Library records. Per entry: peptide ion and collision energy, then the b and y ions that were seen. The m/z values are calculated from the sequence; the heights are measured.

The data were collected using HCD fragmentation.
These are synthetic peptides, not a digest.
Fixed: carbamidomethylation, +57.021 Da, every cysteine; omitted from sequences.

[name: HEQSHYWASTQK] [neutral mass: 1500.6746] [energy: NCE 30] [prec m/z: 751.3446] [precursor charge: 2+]
147.11; 115 y1
267.11; 999 b2
275.17; 91 y2
376.22; 278 y3
395.17; 81 b3
463.25; 277 y4
482.20; 88 b4
484.70; 57 b7++
520.22; 295 b8++
534.29; 301 y5
563.74; 68 b9++
619.26; 265 b5
678.29; 278 b11++
682.82; 298 y11++
720.37; 424 y6
782.32; 334 b6
883.43; 281 y7
968.40; 199 b7
1020.49; 88 y8
1039.44; 264 b8
1107.52; 192 y9
1126.47; 102 b9
1235.58; 439 y10
1364.62; 103 y11

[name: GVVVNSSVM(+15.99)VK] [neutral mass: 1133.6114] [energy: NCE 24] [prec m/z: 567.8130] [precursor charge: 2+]
147.11; 45 y1
157.10; 200 b2
246.18; 28 y2
256.17; 731 b3
355.23; 193 b4
390.70; 29 y7++
393.22; 64 y3
440.23; 108 y8++
469.28; 42 b5
489.77; 251 y9++
492.29; 62 y4
556.31; 26 b6
579.32; 127 y5
643.34; 9 b7
666.35; 301 y6
742.41; 5 b8
780.39; 999 y7
879.46; 669 y8
889.44; 14 b9
978.53; 176 y9
988.51; 19 b10

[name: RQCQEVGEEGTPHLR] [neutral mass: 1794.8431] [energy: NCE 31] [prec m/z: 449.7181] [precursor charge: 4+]
175.12; 250 y1
213.13; 20 y3++
223.10; 34 b3++
261.66; 184 y4++
285.17; 282 b2
287.13; 76 b4++
288.20; 134 y2
340.70; 32 y6++
351.65; 118 b5++
405.22; 160 y7++
425.26; 109 y3
445.20; 287 b3
498.25; 263 y9++
522.31; 999 y4
547.78; 30 y10++
573.26; 439 b4
623.36; 128 y5
680.38; 464 y6
702.30; 770 b5
809.43; 339 y7
938.47; 20 y8
995.49; 132 y9

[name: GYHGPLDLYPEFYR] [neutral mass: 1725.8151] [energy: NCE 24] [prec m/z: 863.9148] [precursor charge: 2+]
175.12; 46 y1
338.18; 32 y2
358.15; 607 b3
415.17; 437 b4
485.25; 73 y3
512.23; 12 b5
614.29; 12 y4
625.31; 65 b6
656.83; 10 y10++
685.34; 33 y11++
695.33; 9 b12++
711.35; 297 y5
740.34; 155 b7
753.87; 999 y12++
835.40; 41 y13++
853.42; 108 b8
874.41; 157 y6
987.49; 219 y7
1016.48; 166 b9
1102.52; 83 y8
1113.54; 6 b10
1215.60; 19 y9
1242.58; 31 b11
1312.66; 368 y10
1369.68; 572 y11
1389.65; 14 b12
1506.74; 5 y12
1552.71; 14 b13

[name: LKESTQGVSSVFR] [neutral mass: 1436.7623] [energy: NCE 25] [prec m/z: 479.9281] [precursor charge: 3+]
175.12; 32 y1
242.19; 54 b2
254.65; 15 y4++
280.16; 13 b5++
298.16; 91 y5++
322.19; 105 y2
344.19; 35 b6++
347.70; 13 y6++
371.23; 18 b3
372.70; 54 b7++
376.21; 12 y7++
421.26; 122 y3
422.23; 37 b8++
440.24; 14 y8++
458.26; 20 b4
465.75; 37 b9++
490.76; 13 y9++
508.29; 253 y4
534.28; 10 y10++
559.31; 56 b5
595.32; 999 y5
632.33; 8 b12++
662.85; 48 y12++
687.37; 41 b6
694.39; 48 y6
744.39; 262 b7
751.41; 179 y7
843.46; 48 b8
879.47; 8 y8

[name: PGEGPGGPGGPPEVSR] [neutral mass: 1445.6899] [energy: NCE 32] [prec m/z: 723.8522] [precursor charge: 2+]
155.08; 266 b2
175.12; 124 y1
262.15; 157 y2
284.12; 265 b3
341.15; 367 b4
361.22; 137 y3
438.20; 48 b5
448.24; 198 y9++
476.75; 81 y10++
490.26; 39 y4
495.22; 71 b6
552.24; 160 b7
553.78; 468 y12++
582.29; 433 y13++
587.31; 122 y5
646.82; 62 y14++
675.33; 86 y15++
684.37; 497 y6
706.32; 68 b9
741.39; 225 y7
763.34; 99 b10
798.41; 168 y8
860.39; 32 b11
895.46; 999 y9
952.48; 396 y10
1009.51; 259 y11
1086.49; 55 b13
1106.56; 431 y12
1163.58; 318 y13
1185.55; 46 b14
1272.59; 29 b15
1292.62; 55 y14
1349.64; 120 y15

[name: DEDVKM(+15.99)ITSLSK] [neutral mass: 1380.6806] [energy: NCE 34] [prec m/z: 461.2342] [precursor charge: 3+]
147.11; 999 y1
234.14; 379 y2
245.08; 208 b2
347.23; 92 y3
360.10; 73 b3
434.26; 143 y4
459.17; 51 b4
462.27; 118 y8++
535.31; 137 y5
569.31; 91 y10++
648.39; 46 y6
795.43; 53 y7
923.52; 38 y8

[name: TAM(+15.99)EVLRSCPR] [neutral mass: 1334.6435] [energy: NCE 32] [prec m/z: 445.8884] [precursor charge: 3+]
173.09; 273 b2
175.12; 359 y1
272.17; 84 y2
394.71; 186 y6++
432.20; 29 y3
444.25; 425 y7++
449.17; 20 b4
508.77; 999 y8++
519.23; 101 y4
582.29; 854 y9++
617.81; 336 y10++